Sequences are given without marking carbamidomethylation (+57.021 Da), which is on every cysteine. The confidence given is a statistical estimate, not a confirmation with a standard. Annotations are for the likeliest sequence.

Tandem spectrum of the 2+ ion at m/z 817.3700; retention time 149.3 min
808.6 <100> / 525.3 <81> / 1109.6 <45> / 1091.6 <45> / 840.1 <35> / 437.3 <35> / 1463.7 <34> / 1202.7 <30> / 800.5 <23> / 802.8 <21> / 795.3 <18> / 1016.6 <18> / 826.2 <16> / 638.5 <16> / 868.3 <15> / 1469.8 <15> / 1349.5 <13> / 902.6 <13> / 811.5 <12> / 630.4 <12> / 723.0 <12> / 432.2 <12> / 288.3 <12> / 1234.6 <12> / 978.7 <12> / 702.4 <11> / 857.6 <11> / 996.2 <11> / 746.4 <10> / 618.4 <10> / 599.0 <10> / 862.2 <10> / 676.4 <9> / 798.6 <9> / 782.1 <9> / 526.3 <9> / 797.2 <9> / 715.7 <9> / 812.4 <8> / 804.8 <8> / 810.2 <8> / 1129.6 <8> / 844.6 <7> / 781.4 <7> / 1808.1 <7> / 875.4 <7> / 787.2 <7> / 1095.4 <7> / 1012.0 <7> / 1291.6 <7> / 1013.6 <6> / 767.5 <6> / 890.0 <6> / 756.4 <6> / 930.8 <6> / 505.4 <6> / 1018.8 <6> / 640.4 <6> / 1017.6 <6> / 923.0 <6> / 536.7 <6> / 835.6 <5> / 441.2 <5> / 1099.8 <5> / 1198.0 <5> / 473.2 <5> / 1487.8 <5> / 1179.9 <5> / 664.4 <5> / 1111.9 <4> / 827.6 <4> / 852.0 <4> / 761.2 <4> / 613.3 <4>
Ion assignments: {"y4": 525.3, "y5": 638.5, "y7": 902.6, "y8": 1016.6, "y9": 1202.7, "y11": 1463.7, "b4": 432.2, "b5": 618.4, "b9": 1109.6, "b12": 1487.8, "b8-H2O": 978.7, "b9-H2O": 1091.6, "b12-H2O": 1469.8, "precursor-H2O++": 808.6, "y4 iso1": 526.3, "y8 iso1": 1017.6}
Peptide: GINFWNTYISMCK (99%)
Chemical formula: C74H108N18O20S2 | Intensity explained: 45% | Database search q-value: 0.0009 | Residues whose order the peaks leave open: G1-I2, N3-F4, T7-Y8, S10-C12

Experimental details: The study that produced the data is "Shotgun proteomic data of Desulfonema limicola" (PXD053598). The sample was taken from Desulfonema limicola str. Jadebusen. Conditions of this sample: strain: Jadebusen; material: cells; extract: whole-cell urea/thiourea lysate, tryptic in-solution digest (shotgun). Digestion enzyme: trypsin. Measurements were performed with Bruker Daltonics amaZon series as the instrument. Expect fragment mass errors of up to 0.5 m/z.